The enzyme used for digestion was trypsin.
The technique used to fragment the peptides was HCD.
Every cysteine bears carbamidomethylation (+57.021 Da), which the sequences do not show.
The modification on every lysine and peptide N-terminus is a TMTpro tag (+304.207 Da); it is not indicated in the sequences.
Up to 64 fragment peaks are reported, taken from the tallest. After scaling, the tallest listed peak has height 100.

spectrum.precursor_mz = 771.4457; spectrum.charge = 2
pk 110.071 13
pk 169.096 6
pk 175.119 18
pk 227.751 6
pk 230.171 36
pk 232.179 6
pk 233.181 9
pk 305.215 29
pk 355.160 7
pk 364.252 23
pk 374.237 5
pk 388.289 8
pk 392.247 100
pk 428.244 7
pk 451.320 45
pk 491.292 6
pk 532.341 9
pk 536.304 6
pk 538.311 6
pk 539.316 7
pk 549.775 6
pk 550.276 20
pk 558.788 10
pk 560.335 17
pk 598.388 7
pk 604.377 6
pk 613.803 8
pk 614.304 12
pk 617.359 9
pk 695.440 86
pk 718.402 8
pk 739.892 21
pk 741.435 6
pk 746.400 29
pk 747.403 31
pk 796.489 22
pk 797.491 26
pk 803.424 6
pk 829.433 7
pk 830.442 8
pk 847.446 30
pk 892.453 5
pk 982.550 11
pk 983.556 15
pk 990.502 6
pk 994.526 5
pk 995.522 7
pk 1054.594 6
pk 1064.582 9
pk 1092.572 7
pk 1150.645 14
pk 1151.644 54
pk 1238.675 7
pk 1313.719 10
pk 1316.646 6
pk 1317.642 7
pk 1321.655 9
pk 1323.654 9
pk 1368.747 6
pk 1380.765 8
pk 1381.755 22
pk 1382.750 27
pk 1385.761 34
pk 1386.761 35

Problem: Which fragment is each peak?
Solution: 451.320 is y1 | 598.388 is y2 | 695.440 is y3 | 796.489 is y4 | 982.550 is y6 | 1150.645 is y8 | 392.247 is b1 | 560.335 is b3 | 617.359 is b4 | 746.400 is b5 | 847.446 is b6 | 829.433 is b6-H2O | 364.252 is a1 | 532.341 is a3 | 718.402 is a5 | 355.160 is int. PAGE | 305.215 is cleaved tag | 830.442 is b6-H2O isotope

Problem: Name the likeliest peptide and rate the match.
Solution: SPAGETPFK
Probability correct: 99%
Next best: none

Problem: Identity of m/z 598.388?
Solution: Peak m/z 598.388 -> y2: the last 2 residues (FK), charge 1+.

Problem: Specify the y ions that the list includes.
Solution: y1, y2, y3, y4, y6 and y8.

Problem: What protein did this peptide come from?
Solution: Protein O-glucosyltransferase 3 (POGLUT3, Q7Z4H8), residues 65 to 73.

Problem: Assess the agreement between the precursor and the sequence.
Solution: The calculated value is m/z 771.4446, and the resulting error is +1.4 ppm.